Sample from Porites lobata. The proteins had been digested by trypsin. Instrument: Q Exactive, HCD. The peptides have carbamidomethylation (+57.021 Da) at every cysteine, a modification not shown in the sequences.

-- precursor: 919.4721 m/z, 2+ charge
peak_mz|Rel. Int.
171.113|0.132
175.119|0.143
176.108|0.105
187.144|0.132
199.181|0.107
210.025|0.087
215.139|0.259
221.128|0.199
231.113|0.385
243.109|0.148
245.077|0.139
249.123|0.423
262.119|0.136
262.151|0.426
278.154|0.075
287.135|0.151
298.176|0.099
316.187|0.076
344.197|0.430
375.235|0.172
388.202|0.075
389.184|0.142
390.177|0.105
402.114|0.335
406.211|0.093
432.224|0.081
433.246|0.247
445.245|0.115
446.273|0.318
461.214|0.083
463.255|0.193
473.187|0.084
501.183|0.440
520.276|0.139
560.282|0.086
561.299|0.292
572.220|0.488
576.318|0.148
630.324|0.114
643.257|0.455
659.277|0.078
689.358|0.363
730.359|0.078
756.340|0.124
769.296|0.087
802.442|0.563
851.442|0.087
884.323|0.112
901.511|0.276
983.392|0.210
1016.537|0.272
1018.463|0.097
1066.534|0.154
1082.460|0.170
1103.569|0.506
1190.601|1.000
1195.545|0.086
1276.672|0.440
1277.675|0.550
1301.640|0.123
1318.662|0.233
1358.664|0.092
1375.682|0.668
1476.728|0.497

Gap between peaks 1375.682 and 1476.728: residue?
The gap equals 101.046 and corresponds to threonine (T), which has a residue mass of 101.048.

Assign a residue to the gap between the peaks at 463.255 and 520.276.
Observed difference: 57.021. Matching residue: glycine (G). Residue mass: 57.021.

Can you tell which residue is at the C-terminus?
R (arginine).

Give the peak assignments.
1190.601 is y11, 1375.682 is y13, 802.442 is y7, 1103.569 is y10, 1476.728 is y14, 344.197 is b3-H2O, 262.151 is y2, 249.123 is b2, 231.113 is b2-H2O, 689.358 is y6, 446.273 is y4, 561.299 is y5, 901.511 is y8, 1016.537 is y9, 215.139 is internal TI, 1318.662 is y12, 221.128 is a2, 463.255 is b4, 375.235 is y3, 287.135 is internal TGQ, 175.119 is y1, 520.276 is b5, 187.144 is internal TI-CO, 1301.640 is y12-NH3, 445.245 is b4-H2O, 630.324 is b6-H2O, 298.176 is internal TIT-H2O, 1358.664 is y13-NH3, 730.359 is y14-NH3++, 316.187 is internal TIT

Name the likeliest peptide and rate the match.
FTITGQSSDVLQDAISR (prob. 0.99)

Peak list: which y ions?
y1, y2, y3, y4, y5, y6, y7, y8, y9, y10, y11, y12, y13 and y14.

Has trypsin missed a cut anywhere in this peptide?
None present.

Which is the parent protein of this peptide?
Beta-hexosaminidase (PLOB_00038396, A0ABN8PAA2), residues 76 to 92.

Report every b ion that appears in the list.
b2, b4 and b5.